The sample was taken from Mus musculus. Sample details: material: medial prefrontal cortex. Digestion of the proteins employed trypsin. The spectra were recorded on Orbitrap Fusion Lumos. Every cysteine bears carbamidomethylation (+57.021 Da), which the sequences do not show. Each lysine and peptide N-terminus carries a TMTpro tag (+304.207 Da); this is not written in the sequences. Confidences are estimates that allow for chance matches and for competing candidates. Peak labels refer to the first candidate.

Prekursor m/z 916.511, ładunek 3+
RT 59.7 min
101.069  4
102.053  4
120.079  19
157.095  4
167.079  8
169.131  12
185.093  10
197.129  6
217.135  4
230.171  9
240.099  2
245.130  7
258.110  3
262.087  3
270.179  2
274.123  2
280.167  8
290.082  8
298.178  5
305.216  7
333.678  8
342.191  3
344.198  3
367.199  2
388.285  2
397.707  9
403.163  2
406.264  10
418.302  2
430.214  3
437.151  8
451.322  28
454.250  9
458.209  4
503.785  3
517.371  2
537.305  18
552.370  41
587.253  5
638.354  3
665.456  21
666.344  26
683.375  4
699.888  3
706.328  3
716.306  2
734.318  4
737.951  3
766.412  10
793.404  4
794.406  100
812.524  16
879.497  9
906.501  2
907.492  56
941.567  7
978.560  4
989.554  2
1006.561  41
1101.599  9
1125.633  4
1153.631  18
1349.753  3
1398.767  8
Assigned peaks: PS internal at 185.093; PV internal at 197.129; FP-CO internal at 217.135; EQ-H2O internal at 240.099; FP internal at 245.130; EQ internal at 258.110; CE-CO internal at 262.087; IC internal at 274.123; PSI-H2O internal at 280.167; CE internal at 290.082; PSI internal at 298.178; tag ion at 305.216; VFP internal at 344.198; b1 at 406.264; CEF internal at 437.151; y1 at 451.322; PSIC internal at 458.209; b2 at 537.305; y2 at 552.370; PSICE internal at 587.253; a3 at 638.354; y3 at 665.456; b3 at 666.344; y9++ at 699.888; PSICEF internal at 734.318; a4 at 766.412; b4 at 794.406; y4 at 812.524; a5 at 879.497; b5 at 907.492; y5 at 941.567; a6 at 978.560; b6 at 1006.561; y6 at 1101.599; a7 at 1125.633; b7 at 1153.631; b9 at 1349.753; y9 at 1398.767
Leading candidate: TMEQIVFPVPSICEFLTK (confidence 0.99)
Formula: C114[13C]14H205N23[15N]4O34S2
Calculated monoisotopic mass: 2746.4935 Da
Protein: Inositol 1,4,5-trisphosphate-gated calcium channel ITPR1 (Itpr1, P11881)
Species: Mus musculus
Precursor neutral mass: 2746.511 Da